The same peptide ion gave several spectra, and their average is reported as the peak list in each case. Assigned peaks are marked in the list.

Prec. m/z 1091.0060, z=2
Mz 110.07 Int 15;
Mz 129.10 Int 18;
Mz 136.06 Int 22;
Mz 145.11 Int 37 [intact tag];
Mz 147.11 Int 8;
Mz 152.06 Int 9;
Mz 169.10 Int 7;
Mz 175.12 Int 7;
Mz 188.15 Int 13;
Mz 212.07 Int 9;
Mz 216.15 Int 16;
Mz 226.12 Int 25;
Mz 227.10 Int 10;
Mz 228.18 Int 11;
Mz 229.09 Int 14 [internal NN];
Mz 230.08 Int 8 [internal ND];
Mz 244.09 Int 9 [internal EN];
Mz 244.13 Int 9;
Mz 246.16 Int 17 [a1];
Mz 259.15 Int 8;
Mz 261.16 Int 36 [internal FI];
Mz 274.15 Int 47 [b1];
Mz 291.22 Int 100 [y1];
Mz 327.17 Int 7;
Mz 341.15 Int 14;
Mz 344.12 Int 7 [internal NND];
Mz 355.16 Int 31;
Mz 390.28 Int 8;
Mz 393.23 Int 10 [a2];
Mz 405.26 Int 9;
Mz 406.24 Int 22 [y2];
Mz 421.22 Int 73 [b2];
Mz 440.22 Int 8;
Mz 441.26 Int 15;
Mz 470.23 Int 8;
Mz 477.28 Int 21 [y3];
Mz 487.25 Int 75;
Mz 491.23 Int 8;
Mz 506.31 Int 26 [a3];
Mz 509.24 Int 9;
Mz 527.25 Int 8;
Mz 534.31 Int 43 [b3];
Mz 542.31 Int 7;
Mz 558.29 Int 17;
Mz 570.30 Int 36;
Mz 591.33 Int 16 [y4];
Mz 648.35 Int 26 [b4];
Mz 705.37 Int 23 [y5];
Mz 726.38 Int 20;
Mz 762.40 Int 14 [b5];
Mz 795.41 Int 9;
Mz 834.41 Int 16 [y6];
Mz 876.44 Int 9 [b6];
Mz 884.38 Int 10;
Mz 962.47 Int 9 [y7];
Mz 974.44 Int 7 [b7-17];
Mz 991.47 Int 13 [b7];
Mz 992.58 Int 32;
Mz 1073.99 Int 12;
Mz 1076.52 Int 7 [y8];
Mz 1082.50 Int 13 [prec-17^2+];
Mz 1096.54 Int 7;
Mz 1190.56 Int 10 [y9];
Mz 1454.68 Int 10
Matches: {"(itraq4)-EFINNNDNNQENNADK(itraq4)": "high, 99%"}
Mods: an iTRAQ 4-plex tag on the N-terminus and an iTRAQ 4-plex tag on K16
Formula: C83[13C]6H137N27[15N]2O35
Intensity explained: 54%
Protein match: Putative histone-lysine N-methyltransferase 1 (SET1, C6KTD2)
Residues: 5116-5131
Order taken from the database: none

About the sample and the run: The sample analysed here came from Plasmodium falciparum. Method used for fragmentation: HCD.